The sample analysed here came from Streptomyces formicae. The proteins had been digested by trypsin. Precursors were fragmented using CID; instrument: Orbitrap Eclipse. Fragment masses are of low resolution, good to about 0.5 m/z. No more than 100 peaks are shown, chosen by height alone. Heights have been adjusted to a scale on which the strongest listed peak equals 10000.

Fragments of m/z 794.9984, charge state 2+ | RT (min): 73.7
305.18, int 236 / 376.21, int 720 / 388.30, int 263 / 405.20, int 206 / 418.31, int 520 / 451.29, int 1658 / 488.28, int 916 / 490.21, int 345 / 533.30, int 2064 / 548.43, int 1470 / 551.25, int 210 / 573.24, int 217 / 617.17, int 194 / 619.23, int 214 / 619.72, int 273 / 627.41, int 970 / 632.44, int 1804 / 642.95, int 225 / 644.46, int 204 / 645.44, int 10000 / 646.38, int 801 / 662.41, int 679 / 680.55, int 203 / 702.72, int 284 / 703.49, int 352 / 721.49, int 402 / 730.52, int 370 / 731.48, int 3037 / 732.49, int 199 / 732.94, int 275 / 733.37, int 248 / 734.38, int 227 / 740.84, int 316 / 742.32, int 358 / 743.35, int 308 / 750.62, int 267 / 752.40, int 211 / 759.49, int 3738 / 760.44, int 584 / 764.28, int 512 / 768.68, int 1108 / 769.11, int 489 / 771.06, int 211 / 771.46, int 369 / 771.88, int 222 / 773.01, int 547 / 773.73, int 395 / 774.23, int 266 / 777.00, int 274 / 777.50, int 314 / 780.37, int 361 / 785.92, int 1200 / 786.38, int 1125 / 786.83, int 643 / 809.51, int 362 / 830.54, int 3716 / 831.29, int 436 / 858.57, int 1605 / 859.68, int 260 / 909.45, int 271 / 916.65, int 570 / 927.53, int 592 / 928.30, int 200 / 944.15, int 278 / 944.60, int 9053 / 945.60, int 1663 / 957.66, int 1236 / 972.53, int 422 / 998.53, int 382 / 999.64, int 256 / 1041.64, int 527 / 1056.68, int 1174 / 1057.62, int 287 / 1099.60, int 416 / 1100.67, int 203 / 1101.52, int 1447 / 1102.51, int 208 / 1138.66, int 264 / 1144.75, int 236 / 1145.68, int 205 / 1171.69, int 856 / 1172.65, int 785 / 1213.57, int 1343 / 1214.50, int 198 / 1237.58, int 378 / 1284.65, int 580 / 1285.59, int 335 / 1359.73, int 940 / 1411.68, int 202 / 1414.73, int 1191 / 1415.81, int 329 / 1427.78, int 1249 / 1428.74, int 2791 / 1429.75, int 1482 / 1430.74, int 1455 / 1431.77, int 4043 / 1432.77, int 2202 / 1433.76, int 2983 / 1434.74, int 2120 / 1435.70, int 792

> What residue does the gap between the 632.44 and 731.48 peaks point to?
Between the peaks lies a gap of 99.04, matching valine (V), for which the residue mass is 99.07.

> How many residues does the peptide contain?
9 residues long.

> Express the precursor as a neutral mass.
It is 1587.982 Da, since (m/z − 1.00728) × 2 gives that value.

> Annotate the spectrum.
[(451.29, "y1 +K(+304.21)"), (548.43, "y2 +P"), (645.44, "y3 +P"), (759.49, "y4 +N"), (858.57, "y5 +V"), (957.66, "y6 +V"), (1056.68, "y7 +V"), (1171.69, "y8 +D"), (418.31, "b1 +(+304.21)-L"), (533.30, "b2 +D"), (632.44, "b3 +V"), (731.48, "b4 +V"), (830.54, "b5 +V"), (944.60, "b6 +N"), (1041.64, "b7 +P"), (1138.66, "b8 +P"), (627.41, "y3-H2O"), (927.53, "b6-NH3"), (703.49, "a4"), (785.92, "precursor-H2O²⁺"), (646.38, "y3 iso1"), (732.49, "b4 iso1"), (760.44, "y4 iso1"), (859.68, "y5 iso1"), (945.60, "b6 iso1"), (1057.62, "y7 iso1"), (1172.65, "y8 iso1")]

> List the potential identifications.
* (+304.21)-LDVVVNPPK(+304.21): near certain, 99%

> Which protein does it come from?
Organic hydroperoxide resistance protein (KY5_2484c, A0A291Q7C5), residues 31 to 39; the same sequence is also encoded elsewhere (other genes: 1).